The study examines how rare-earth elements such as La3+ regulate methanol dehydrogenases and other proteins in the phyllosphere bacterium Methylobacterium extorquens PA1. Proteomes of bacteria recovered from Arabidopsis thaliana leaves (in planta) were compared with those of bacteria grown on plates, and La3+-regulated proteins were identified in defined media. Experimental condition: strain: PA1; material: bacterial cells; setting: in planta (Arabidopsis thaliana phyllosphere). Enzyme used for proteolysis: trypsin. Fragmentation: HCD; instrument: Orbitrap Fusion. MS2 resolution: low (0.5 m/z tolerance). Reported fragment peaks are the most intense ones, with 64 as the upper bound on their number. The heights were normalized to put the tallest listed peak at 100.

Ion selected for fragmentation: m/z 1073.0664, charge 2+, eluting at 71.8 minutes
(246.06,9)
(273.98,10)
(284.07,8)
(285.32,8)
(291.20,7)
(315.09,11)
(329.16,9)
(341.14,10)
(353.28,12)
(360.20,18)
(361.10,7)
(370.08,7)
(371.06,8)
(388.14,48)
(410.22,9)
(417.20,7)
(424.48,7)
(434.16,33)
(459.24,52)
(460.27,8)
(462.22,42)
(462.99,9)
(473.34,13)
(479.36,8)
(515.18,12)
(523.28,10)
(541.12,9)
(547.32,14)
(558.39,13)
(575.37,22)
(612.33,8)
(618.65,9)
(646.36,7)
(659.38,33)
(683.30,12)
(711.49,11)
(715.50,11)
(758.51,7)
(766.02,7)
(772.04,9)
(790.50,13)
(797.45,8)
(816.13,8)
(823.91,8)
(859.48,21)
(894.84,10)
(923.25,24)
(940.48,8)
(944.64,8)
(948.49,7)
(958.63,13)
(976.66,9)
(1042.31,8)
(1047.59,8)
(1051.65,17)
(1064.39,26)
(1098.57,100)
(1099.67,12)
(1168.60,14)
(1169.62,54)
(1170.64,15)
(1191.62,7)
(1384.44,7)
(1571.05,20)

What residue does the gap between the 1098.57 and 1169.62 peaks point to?
The gap comes to 71.05. The residue that fits is alanine (A), residue mass 71.04.

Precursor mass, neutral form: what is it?
2144.118 Da, the result of (m/z minus 1.00728) times 2.

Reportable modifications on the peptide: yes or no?
None to report.

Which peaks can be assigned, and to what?
291.20 → y3 +SGK
388.14 → y4 +P
459.24 → y5 +A
558.39 → y6 +V
659.38 → y7 +T
758.51 → y8 +V
944.64 → y10 +DA
1098.57 → y12 +PG
1169.62 → y13 +A
462.22 → b5
575.37 → b6 +I
646.36 → b7 +A
790.50 → b9 +SG
976.66 → b11 +SV
1047.59 → b12 +A
370.08 → y4-H2O
371.06 → y4-NH3
715.50 → b8-H2O
859.48 → b10-H2O
958.63 → b11-H2O
434.16 → a5
547.32 → a6
948.49 → a11
1064.39 → precursor-H2O++
460.27 → y5 isotope
1099.67 → y12 isotope
1170.64 → y13 isotope

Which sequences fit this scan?
GFSGLIASGSVAPGDAVTVAPSGK
Confidence in the match: 99%

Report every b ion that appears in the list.
b5, b6, b7, b9, b11 and b12.

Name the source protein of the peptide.
Sulfate adenylyltransferase subunit 1 (cysN, A9W4X1), residues 258 to 281.